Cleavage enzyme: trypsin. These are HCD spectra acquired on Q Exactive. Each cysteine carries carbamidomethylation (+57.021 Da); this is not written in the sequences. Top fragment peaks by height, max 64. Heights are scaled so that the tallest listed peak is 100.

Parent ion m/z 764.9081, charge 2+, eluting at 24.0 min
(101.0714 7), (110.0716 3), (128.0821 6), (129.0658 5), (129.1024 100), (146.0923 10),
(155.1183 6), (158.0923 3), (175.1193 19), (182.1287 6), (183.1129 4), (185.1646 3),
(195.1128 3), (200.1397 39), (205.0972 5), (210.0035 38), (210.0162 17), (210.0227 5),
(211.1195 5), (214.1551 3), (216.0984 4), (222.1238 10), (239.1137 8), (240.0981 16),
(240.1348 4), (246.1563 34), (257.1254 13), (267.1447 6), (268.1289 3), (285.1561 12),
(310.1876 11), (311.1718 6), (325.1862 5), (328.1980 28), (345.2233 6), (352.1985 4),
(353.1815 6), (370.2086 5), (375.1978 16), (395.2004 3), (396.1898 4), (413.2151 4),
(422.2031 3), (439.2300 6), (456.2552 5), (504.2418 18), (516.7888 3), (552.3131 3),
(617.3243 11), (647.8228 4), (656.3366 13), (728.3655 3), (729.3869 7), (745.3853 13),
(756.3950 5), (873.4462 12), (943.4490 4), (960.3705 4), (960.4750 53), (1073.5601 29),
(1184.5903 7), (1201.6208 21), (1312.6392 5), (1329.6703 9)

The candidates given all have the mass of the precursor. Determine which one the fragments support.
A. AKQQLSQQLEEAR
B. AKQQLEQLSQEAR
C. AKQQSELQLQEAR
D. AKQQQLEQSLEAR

A, that is, AKQQLSQQLEEAR.

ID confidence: confident
Fragment ions: y8 = 960.4750, b2 = 200.1397, y2 = 246.1563, y9 = 1073.5601, b3 = 328.1980, y10 = 1201.6208, y1 = 175.1193, y4 = 504.2418, y3 = 375.1978, int QQ = 257.1254, y11-H2O(2+) = 656.3366, y6 = 745.3853, y7 = 873.4462, b3-H2O = 310.1876, y5 = 617.3243, y11 = 1329.6703, y10-NH3 = 1184.5903, imm. Q = 101.0714, y12(2+) = 729.3869, b2-H2O = 182.1287, b4-NH3 = 439.2300, b3-NH3 = 311.1718, y11-NH3 = 1312.6392, precursor-NH3(2+) = 756.3950, int QQL = 370.2086, b4 = 456.2552, y8-NH3 = 943.4490, b2-NH3 = 183.1129, int SQ = 216.0984, y1-NH3 = 158.0923, b5-NH3 = 552.3131